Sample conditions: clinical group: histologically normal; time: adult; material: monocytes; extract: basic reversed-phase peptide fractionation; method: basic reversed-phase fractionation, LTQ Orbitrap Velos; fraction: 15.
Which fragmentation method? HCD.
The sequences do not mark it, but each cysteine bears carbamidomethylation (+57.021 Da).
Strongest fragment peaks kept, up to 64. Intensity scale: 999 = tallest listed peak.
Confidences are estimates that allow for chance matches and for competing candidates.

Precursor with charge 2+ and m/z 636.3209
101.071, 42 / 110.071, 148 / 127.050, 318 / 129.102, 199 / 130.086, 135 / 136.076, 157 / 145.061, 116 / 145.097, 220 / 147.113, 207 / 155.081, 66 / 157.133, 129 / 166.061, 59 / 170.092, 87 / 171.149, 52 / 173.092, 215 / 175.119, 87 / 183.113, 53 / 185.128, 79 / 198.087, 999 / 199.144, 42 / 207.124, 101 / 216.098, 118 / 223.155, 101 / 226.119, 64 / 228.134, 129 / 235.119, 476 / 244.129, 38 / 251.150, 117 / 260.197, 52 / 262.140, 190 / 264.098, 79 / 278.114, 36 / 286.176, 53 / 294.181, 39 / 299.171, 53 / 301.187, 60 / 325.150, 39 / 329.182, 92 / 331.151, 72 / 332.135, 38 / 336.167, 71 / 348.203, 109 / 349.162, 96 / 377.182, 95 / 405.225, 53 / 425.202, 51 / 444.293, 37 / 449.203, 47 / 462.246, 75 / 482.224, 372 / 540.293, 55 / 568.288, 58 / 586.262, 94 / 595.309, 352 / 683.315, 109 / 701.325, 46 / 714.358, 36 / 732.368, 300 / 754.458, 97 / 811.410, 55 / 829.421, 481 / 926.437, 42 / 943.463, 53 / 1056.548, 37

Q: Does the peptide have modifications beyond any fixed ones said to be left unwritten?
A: The answer is yes: carbamylation on the N-terminus.

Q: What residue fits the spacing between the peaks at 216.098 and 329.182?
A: They sit 113.084 apart, and that matches leucine or isoleucine (L/I) (residue mass 113.084).

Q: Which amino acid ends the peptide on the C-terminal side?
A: It is lysine (K).

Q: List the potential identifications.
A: [Carbamyl]-TALNPHIGYDK
Certainty: 99%

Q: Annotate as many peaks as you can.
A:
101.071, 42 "?" / 110.071, 148 "imm. H" / 127.050, 318 "?" / 129.102, 199 "y1-H2O" / 130.086, 135 "y1-NH3" / 136.076, 157 "imm. Y" / 145.061, 116 "b1" / 145.097, 220 "?" / 147.113, 207 "y1" / 155.081, 66 "?" / 157.133, 129 "int. AL-CO" / 166.061, 59 "?" / 170.092, 87 "?" / 171.149, 52 "?" / 173.092, 215 "?" / 175.119, 87 "?" / 183.113, 53 "?" / 185.128, 79 "int. AL" / 198.087, 999 "b2-H2O" / 199.144, 42 "?" / 207.124, 101 "int. PH-CO" / 216.098, 118 "b2" / 223.155, 101 "int. HI-CO" / 226.119, 64 "?" / 228.134, 129 "int. LN" / 235.119, 476 "int. PH" / 244.129, 38 "y2-H2O" / 251.150, 117 "int. HI" / 260.197, 52 "?" / 262.140, 190 "y2" / 264.098, 79 "?" / 278.114, 36 "?" / 286.176, 53 "?" / 294.181, 39 "?" / 299.171, 53 "int. ALN" / 301.187, 60 "a3" / 325.150, 39 "?" / 329.182, 92 "b3" / 331.151, 72 "?" / 332.135, 38 "?" / 336.167, 71 "?" / 348.203, 109 "int. PHI" / 349.162, 96 "int. NPH" / 377.182, 95 "?" / 405.225, 53 "int. PHIG" / 425.202, 51 "y3" / 444.293, 37 "?" / 449.203, 47 "int. IGYD" / 462.246, 75 "int. LNPH" / 482.224, 372 "y4" / 540.293, 55 "?" / 568.288, 58 "int. PHIGY" / 586.262, 94 "?" / 595.309, 352 "y5" / 683.315, 109 "int. PHIGYD" / 701.325, 46 "?" / 714.358, 36 "y6-H2O" / 732.368, 300 "y6" / 754.458, 97 "?" / 811.410, 55 "y7-H2O" / 829.421, 481 "y7" / 926.437, 42 "y8-NH3" / 943.463, 53 "y8" / 1056.548, 37 "y9"

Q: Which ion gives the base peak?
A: m/z 198.087 corresponds to b2-H2O, i.e. the first 2 residues (TA), charge 1+ after loss of water.

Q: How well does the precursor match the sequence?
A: Taking 636.3226 as the calculated m/z, the error equals -2.6 ppm.

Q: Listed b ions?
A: b1, b2 and b3.

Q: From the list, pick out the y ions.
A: y1, y2, y3, y4, y5, y6, y7, y8 and y9.